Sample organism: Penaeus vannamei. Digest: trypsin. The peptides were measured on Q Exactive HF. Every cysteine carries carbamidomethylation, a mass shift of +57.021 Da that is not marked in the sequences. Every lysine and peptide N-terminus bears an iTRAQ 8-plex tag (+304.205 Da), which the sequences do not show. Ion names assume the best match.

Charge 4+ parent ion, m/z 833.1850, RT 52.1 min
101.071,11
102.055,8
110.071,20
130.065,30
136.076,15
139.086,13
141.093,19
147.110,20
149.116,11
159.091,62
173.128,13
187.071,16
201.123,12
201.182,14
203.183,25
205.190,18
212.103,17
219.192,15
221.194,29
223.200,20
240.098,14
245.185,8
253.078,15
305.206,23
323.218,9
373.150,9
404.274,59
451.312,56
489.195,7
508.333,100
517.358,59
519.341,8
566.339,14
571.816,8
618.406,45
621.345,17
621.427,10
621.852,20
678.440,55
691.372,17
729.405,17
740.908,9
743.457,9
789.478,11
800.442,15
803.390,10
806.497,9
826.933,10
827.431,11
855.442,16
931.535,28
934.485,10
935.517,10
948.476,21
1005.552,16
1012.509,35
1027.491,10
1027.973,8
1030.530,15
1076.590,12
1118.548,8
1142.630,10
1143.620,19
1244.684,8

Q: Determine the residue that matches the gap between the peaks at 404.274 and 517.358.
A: Measured gap 113.084 versus residue mass 113.084: a match to leucine or isoleucine (L/I).

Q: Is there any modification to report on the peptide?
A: The answer is no.

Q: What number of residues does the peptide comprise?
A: 25 residues long.

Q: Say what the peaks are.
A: 451.312: y1+ +K, 508.333: y2+ +G, 621.427: y3+ +L, 678.440: y4+ +G, 806.497: y5+ +Q, 404.274: b1+ +V, 517.358: b2+ +L, 743.457: b4+ +PE, 1005.552: b6+ +FD, 1076.590: b7+ +A, 1244.684: b9+ +PA, 691.372: b10++ +H, 740.908: b11++ +V, 789.478: y5-NH3+, 1118.548: y18-H2O++, 187.071: DA internal, 373.150: WGE internal, 489.195: PEFD internal, 101.071: imm Q, 102.055: imm E, 110.071: imm H, 159.091: imm W

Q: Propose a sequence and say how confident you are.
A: VLPEFDAPAHVGNGWQWGEEQGLGK
Probability correct: 0.99

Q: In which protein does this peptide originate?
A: Beta-hexosaminidase (C4P6W6), residues 300 to 324.

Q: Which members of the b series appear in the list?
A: b1, b2, b4, b6, b7, b9, b10 and b11.